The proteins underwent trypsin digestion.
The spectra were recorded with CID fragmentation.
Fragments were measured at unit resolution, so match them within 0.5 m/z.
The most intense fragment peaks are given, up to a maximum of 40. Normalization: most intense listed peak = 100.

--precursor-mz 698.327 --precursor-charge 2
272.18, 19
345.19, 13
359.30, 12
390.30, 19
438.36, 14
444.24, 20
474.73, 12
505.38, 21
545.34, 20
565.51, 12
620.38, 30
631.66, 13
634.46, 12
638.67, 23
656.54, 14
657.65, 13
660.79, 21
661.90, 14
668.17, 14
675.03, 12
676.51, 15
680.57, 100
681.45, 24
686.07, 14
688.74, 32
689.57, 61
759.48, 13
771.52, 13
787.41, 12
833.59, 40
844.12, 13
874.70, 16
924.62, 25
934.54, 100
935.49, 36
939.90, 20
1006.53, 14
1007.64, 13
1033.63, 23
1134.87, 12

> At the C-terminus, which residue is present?
That is lysine (K).

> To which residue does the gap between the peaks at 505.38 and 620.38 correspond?
Between the peaks lies a gap of 115.00, matching aspartate (D), for which the residue mass is 115.03.

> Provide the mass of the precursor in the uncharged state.
First m/z − 1.00728, then × 2: 1394.639 Da.

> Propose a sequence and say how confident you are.
FGGTVTNVDDWGK (99%)

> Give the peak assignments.
- 390.30: y3 +WGK
- 505.38: y4 +D
- 620.38: y5 +D
- 833.59: y7 +NV
- 934.54: y8 +T
- 1033.63: y9 +V
- 1006.53: b10
- 345.19: b4-H2O
- 444.24: b5-H2O
- 545.34: b6-H2O
- 759.48: b8-NH3
- 689.57: p-H2O 2+
- 935.49: y8 isotope